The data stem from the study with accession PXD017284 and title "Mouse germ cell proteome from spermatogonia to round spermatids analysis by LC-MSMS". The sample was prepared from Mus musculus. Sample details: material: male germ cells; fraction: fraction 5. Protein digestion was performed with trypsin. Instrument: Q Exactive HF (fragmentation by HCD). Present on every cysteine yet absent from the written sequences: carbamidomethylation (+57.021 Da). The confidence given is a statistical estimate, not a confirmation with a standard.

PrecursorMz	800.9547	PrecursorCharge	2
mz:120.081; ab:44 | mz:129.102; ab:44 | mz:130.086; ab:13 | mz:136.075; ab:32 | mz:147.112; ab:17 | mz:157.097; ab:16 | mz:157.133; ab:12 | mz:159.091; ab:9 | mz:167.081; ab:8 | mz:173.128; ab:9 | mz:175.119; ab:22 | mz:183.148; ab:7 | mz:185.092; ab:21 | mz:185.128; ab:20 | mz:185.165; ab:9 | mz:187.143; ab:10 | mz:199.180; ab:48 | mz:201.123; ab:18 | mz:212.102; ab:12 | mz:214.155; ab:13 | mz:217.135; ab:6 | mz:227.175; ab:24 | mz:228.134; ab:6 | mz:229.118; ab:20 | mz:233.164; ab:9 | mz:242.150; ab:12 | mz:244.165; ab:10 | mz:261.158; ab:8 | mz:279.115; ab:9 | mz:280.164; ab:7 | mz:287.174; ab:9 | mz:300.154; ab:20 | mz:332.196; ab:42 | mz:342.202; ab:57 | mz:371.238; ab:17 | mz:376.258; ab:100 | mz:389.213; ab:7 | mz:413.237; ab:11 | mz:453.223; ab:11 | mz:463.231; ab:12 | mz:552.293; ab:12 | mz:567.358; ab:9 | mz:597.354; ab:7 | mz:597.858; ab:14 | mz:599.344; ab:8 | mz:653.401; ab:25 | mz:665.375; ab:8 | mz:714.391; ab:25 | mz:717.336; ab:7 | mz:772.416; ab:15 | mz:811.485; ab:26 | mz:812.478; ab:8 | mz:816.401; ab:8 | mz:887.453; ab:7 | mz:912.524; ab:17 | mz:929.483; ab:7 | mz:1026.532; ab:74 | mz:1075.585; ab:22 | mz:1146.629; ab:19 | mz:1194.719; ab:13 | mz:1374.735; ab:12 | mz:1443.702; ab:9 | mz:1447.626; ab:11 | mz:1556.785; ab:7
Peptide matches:
1) LIDLAYTPFHAVLK | 0.99
PTMs: none
Chemical formula: C78H121N17O19
Theoretical neutral mass: 1599.9025 Da
Mass error: -4.8 ppm
Intensity explained: 40%
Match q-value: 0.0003
Precursor neutral mass: 1599.895 Da
Order not shown by the fragments: P8-F9, H10-L13
Peaks accounted for: 120.08 (imm(F)), 129.10 (y1-H2O), 130.09 (y1-NH3), 136.08 (imm(Y)), 147.11 (y1), 199.18 (a2), 227.18 (b2), 300.15 (internal DLA), 342.20 (b3), 413.24 (internal IDLA), 453.22 (internal PFHA), 552.29 (internal PFHAV), 567.36 (y5), 665.38 (internal PFHAVL), 772.42 (b7-H2O), 811.49 (y7), 912.52 (y8), 1075.59 (y9), 1146.63 (y10), 1374.74 (y12)
Probably mixed in: AIFMIPTNPPPTFR (2+, m/z 801.43): 175.12 (y1), 185.13 (b2), 332.20 (b3), 714.39 (y6), 929.48 (y8), 1026.53 (y9)